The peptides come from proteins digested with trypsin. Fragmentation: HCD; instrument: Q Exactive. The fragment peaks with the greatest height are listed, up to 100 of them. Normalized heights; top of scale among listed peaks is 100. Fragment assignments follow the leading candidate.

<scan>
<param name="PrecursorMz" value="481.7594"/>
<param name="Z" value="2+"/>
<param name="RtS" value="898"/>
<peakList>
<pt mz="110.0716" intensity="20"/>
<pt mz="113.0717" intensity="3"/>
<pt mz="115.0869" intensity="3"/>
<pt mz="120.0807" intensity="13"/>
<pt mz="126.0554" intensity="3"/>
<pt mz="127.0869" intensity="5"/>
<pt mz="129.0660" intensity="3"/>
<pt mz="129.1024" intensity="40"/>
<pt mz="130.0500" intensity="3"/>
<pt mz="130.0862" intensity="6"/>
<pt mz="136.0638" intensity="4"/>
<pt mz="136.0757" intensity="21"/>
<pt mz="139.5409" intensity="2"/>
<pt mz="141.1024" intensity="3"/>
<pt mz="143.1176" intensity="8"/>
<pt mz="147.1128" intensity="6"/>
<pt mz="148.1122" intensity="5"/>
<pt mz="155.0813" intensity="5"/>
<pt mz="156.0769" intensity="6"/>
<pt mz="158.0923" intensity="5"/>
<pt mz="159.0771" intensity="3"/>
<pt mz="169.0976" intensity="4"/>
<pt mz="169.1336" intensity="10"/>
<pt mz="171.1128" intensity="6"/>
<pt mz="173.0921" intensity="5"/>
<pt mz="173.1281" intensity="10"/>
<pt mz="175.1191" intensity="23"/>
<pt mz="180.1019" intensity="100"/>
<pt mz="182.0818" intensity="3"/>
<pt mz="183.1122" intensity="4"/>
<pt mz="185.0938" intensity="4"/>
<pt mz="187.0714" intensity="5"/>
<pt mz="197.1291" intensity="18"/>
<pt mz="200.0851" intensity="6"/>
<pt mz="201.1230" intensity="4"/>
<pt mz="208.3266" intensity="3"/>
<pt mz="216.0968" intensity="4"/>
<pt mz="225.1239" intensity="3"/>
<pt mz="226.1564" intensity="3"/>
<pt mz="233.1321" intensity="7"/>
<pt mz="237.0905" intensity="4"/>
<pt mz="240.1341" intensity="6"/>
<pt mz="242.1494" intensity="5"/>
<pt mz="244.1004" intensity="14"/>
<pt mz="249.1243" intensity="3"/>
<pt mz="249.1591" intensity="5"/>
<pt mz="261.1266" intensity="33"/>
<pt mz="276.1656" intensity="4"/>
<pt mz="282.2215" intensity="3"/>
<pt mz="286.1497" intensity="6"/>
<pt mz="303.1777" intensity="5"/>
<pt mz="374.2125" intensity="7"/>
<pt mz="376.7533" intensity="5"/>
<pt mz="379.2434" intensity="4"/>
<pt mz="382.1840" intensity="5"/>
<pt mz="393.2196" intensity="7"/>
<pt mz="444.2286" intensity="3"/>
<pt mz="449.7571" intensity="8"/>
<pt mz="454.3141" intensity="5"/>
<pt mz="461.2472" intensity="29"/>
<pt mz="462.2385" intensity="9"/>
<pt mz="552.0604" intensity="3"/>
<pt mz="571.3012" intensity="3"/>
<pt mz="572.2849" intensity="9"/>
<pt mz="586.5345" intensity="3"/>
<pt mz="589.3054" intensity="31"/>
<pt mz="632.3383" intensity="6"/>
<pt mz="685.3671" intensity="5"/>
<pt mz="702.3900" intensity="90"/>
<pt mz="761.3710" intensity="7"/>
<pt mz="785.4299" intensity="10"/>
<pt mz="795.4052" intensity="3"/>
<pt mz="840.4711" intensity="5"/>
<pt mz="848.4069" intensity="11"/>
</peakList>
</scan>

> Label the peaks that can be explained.
m/z 702.3900: y6
m/z 261.1266: b2
m/z 589.3054: b5
m/z 461.2472: y4
m/z 175.1191: y1
m/z 197.1291: b2-CH4SO
m/z 785.4299: y7-CH4SO
m/z 449.7571: prec-CH4SO^2
m/z 233.1321: a2
m/z 374.2125: b3
m/z 286.1497: y2-NH3
m/z 685.3671: y6-NH3
m/z 303.1777: y2
m/z 158.0923: y1-NH3

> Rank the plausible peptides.
LM(ox)LQSAQR
Confidence: 99%

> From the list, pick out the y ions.
y1, y2, y4 and y6.

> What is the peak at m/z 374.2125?
m/z 374.2125 is due to b3, that is, the first 3 residues (LML), charge 1+.

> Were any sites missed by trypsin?
Zero missed sites.